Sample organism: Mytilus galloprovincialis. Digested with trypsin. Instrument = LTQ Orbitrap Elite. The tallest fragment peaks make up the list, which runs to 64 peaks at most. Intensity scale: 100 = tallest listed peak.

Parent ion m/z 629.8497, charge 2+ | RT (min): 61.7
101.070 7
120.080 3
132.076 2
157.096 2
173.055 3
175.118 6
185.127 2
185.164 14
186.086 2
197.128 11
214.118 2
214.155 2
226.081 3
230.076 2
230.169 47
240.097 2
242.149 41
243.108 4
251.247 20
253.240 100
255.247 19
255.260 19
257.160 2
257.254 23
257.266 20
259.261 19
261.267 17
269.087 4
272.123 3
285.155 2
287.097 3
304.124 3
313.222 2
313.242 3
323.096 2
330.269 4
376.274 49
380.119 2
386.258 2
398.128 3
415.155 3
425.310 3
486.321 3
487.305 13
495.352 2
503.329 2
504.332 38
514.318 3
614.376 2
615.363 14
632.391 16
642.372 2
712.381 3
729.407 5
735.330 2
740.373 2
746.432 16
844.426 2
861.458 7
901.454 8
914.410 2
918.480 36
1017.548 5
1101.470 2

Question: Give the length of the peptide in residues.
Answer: 10 residues in total.

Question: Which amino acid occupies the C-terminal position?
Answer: K = lysine.

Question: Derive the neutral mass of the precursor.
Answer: The neutral mass is 1257.685 Da, from (m/z − 1.00728) × 2.

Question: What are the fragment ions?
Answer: 376.274: y1 +K[+229.1629], 504.332: y2 +Q, 632.391: y3 +Q, 746.432: y4 +N, 861.458: y5 +D, 918.480: y6 +G, 1017.548: y7 +V, 242.149: b3 +GAL, 486.321: y2-H2O, 487.305: y2-NH3, 614.376: y3-H2O, 615.363: y3-NH3, 729.407: y4-NH3, 844.426: y5-NH3, 901.454: y6-NH3, 101.070: a2, 214.155: a3, 272.123: int. VGD, 287.097: int. GDN, 415.155: int. GDNQ, 230.169: whole tag

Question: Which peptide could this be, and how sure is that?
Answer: GALVGDNQQK[+229.1629]
Match confidence: 99%

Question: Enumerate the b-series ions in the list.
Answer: b3.

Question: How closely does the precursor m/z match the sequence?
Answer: From the calculated m/z, 629.8513, an error of -2.5 ppm follows.